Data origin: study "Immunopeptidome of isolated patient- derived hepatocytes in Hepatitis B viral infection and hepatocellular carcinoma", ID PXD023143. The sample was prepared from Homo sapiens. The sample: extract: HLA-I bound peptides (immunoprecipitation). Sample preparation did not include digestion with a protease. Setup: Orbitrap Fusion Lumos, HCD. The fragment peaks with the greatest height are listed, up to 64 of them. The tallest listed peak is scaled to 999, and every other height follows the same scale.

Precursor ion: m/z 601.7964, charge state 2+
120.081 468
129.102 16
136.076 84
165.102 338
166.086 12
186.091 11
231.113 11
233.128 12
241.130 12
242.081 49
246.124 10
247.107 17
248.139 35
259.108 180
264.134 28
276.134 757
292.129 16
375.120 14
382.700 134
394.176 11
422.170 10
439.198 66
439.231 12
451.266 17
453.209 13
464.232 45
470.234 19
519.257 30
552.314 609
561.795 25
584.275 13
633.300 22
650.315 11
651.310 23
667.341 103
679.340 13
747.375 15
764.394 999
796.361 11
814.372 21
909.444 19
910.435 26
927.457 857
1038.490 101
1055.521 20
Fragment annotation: 451.27 y3+; 552.31 y4+; 667.34 y5+; 764.39 y6+; 382.70 y6++; 927.46 y7+; 464.23 y7++; 1055.52 y8+; 276.13 b2+; 439.20 b3+; 650.32 y5-NH3+; 909.44 y7-H2O+; 910.44 y7-NH3+; 1038.49 y8-NH3+; 519.26 y8-H2O++; 259.11 b2-NH3+; 422.17 b3-NH3+; 248.14 a2+; 264.13 QY-CO internal; 292.13 QY internal; 470.23 PDTR internal; 633.30 PDTRY internal; 120.08 immonium F; 136.08 immonium Y
Peptide: FQYPDTRYL, high, 99%
Molecular formula: C57H79N13O16; Theoretical neutral mass: 1201.5768 Da; Backbone bonds with an ion: 6 of 8; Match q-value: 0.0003; Protein match: Protein AATF (AATF, Q9NY61); Residues: 298-306; Organism: Homo sapiens; Order not shown by the fragments: R7-L9